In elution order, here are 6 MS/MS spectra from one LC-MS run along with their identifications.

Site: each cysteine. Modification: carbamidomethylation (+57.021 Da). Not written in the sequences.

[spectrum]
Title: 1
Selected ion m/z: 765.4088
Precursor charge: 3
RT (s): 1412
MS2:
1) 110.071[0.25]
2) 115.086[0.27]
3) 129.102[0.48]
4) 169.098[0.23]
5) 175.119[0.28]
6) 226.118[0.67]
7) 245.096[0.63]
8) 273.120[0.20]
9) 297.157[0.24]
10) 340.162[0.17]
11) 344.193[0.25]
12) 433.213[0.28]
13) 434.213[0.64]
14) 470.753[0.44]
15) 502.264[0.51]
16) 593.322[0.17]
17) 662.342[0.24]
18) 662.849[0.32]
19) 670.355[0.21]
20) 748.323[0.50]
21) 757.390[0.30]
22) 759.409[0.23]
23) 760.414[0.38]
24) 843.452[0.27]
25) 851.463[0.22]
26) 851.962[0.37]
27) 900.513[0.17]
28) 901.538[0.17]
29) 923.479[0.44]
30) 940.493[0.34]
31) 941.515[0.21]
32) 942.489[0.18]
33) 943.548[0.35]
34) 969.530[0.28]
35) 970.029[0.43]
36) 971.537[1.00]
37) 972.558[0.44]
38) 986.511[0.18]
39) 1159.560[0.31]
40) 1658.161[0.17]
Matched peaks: y1 at 175.119, y8 at 843.452, y9 at 940.493, y9^2 at 470.753, y13^2 at 662.342, y17^2 at 851.463, b4 at 340.162, b6 at 593.322, b6^2 at 297.157, b9 at 900.513, b10 at 971.537, y9-NH3 at 923.479, y19-NH3^2 at 969.530, a10 at 943.548, precursor-H2O^3 at 759.409, PAG internal at 226.118, y13^2 iso1 at 662.849, y17^2 iso1 at 851.962, y19-NH3^2 iso1 at 970.029
Best match: GGPQPRPPLAPQASPAGTGPRER
Certainty: 90%
Measured neutral mass: 2293.205 Da

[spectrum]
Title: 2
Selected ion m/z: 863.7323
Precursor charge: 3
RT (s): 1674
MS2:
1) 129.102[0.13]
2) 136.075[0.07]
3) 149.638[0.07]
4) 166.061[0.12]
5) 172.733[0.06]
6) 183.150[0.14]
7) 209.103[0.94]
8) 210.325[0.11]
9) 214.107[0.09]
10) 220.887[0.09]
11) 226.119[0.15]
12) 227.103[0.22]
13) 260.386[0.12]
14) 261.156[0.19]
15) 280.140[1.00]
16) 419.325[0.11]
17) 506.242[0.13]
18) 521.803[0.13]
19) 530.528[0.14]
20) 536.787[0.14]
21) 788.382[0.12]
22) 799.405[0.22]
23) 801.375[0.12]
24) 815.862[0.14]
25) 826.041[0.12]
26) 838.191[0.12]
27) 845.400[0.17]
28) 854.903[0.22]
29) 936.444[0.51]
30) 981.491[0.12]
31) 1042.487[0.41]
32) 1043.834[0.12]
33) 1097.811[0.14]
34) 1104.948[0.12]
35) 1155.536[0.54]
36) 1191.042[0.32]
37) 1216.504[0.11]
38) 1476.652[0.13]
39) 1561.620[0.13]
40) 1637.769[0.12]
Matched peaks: y2 at 261.156, y8^2 at 536.787, y16^2 at 936.444, y18^2 at 1042.487, y20^2 at 1155.536, y21^2 at 1191.042, b2 at 209.103, b3 at 280.140, b5 at 506.242, y1-H2O at 129.102, PE internal at 227.103
Best match: AHAPEPDPAACDLGDERPKWDNK
Certainty: 90%
Measured neutral mass: 2588.175 Da

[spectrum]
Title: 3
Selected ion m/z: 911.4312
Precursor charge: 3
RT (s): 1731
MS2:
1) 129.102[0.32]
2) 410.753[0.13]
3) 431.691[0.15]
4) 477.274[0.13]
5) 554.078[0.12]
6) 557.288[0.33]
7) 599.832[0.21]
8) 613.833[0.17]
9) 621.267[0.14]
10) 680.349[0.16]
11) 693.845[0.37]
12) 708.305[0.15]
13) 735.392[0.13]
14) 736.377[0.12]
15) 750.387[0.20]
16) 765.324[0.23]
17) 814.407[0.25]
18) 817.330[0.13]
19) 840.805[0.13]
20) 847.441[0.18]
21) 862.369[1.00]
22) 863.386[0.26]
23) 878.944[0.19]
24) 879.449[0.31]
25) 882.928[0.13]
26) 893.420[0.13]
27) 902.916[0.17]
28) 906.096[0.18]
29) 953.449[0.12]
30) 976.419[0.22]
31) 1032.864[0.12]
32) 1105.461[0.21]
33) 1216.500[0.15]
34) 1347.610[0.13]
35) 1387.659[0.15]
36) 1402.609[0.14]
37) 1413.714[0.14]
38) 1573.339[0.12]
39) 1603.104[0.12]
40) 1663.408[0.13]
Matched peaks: y5 at 621.267, y6 at 708.305, y7 at 765.324, y8 at 862.369, y8^2 at 431.691, y9 at 976.419, y10 at 1105.461, b9^2 at 557.288, b10^2 at 613.833, b11^2 at 693.845, b12^2 at 750.387, b13^2 at 814.407, b14^2 at 878.944, y1-H2O at 129.102, y11-NH3 at 1216.500, b14^2 iso1 at 879.449
Best match: KSQLIYHENICIQENPGSGQCEK
Certainty: 90%
Measured neutral mass: 2731.272 Da

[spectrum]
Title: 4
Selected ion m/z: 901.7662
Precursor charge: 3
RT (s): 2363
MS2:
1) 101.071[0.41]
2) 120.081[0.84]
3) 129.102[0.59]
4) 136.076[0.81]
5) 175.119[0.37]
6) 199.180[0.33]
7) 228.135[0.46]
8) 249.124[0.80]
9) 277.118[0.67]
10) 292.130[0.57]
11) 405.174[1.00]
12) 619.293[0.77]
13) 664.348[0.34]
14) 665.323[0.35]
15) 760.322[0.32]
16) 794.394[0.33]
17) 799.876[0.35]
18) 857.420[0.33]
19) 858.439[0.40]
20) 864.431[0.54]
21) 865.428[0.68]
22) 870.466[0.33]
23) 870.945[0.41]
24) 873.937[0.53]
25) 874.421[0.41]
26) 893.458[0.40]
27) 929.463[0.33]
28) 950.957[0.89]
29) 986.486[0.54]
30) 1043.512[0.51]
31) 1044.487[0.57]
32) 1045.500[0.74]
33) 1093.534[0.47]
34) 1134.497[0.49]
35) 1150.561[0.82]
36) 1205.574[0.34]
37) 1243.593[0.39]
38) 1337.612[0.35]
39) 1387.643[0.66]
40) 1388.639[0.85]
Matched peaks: y10 at 1243.593, y12 at 1387.643, y15^2 at 857.420, y19^2 at 1093.534, b2 at 277.118, b3 at 405.174, y1-H2O at 129.102, y21-NH3^2 at 1205.574, a2 at 249.124, Imm-Q at 101.071, Imm-F at 120.081, y12 iso1 at 1388.639
Best match: FEQITNAWVQVSGDEAENCIHKK
Certainty: 90%
Measured neutral mass: 2702.277 Da

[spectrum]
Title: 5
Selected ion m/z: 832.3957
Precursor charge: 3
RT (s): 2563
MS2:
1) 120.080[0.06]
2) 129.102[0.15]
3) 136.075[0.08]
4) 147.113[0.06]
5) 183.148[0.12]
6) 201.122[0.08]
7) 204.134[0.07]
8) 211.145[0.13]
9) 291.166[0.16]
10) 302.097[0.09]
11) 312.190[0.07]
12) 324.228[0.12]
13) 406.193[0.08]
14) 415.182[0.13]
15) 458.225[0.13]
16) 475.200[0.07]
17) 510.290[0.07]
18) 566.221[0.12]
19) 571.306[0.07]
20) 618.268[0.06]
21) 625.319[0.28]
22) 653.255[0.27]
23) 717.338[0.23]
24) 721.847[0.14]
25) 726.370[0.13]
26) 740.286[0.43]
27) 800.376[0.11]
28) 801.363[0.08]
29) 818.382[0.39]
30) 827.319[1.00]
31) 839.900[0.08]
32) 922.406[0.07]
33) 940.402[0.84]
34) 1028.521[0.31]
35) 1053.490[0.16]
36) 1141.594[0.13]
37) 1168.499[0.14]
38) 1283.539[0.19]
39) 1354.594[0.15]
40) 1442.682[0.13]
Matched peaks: y1 at 147.113, y2 at 204.134, y3 at 291.166, y4 at 406.193, y5 at 566.221, y6 at 653.255, y7 at 740.286, y8 at 827.319, y9 at 940.402, y10 at 1053.490, y11 at 1168.499, y12 at 1283.539, y13 at 1354.594, b5 at 618.268, b6 at 717.338, b7 at 818.382, b8^2 at 458.225, b9 at 1028.521, b10 at 1141.594, b10^2 at 571.306, b13 at 1442.682, b13^2 at 721.847, y1-H2O at 129.102, y9-H2O at 922.406, b7-H2O at 800.376, b7-NH3 at 801.363, PL-CO internal at 183.148, VT internal at 201.122, PL internal at 211.145, ADD internal at 302.097, TPL internal at 312.190, PLL internal at 324.228, LADD internal at 415.182, CSQV internal at 475.200, PLLAD internal at 510.290, PLLADD internal at 625.319
Best match: NKCSQVTPLLADDILSSSCDSGK
Certainty: 99%
Measured neutral mass: 2494.165 Da

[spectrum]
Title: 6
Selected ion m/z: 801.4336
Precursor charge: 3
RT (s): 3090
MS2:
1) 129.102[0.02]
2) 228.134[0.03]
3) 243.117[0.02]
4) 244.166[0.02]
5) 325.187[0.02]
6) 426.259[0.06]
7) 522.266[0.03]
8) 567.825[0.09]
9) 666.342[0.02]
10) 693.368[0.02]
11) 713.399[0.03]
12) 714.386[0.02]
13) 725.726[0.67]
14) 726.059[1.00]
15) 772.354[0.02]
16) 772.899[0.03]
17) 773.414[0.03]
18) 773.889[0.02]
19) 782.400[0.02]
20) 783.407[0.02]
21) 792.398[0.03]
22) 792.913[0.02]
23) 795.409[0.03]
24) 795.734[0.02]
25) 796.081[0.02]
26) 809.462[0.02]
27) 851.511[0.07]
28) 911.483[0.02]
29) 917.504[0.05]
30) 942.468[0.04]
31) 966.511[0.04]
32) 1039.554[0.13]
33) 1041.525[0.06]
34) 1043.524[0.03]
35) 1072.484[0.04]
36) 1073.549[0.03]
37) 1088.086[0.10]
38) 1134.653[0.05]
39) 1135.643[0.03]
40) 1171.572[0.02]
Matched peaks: y2 at 244.166, y8 at 851.511, y8^2 at 426.259, y10 at 1134.653, y10^2 at 567.825, y15^2 at 809.462, y17^2 at 917.504, y19^2 at 1039.554, y20^2 at 1088.086, y20^3 at 725.726, b3 at 228.134, b4 at 325.187, y1-H2O at 129.102, y20^3 iso1 at 726.059
Best match: GGLPPFSEPSSLVPWPPGRSLPK
Certainty: 90%
Measured neutral mass: 2401.279 Da

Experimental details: Sample details: run type: standard. Peptide fragmentation: HCD. Material: synthetic peptides.